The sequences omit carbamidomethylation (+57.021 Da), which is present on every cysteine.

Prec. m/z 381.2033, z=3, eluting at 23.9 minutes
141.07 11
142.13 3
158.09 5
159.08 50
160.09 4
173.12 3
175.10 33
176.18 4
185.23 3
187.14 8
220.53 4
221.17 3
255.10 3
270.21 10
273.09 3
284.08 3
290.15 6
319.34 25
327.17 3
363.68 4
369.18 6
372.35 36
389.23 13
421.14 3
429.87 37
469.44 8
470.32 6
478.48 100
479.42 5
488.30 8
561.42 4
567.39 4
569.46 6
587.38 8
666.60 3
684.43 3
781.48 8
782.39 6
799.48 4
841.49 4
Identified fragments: 175.10 (y1 +R), 290.15 (y2 +D), 389.23 (y3 +V), 488.30 (y4 +V), 587.38 (y5 +V), 372.35 (y6^2 +R), 429.87 (y7^2 +D), 478.48 (y8^2 +P), 187.14 (b2 +DA), 284.08 (b3 +P), 158.09 (y1-NH3), 273.09 (y2-NH3), 841.49 (y7-NH3), 159.08 (a2), 319.34 (y8^3 or b6-NH3^2)
Proposed peptide: DAPDRVVVDR 99%
Chemical formula: C47H80N16O17 | Calculated monoisotopic mass: 1140.5887 Da | Precursor error: -0.6 ppm | Observed mass: 1140.588 Da

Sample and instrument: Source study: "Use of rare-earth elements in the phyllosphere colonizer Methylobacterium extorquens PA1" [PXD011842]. Taxonomy: Methylorubrum extorquens PA1. Experimental condition: strain: PA1; material: bacterial cells; setting: in planta (Arabidopsis thaliana phyllosphere). Peptides were generated by digestion with trypsin. Fragmentation was carried out by HCD, with Orbitrap Fusion as the instrument. Fragment m/z values are accurate only to about 0.5.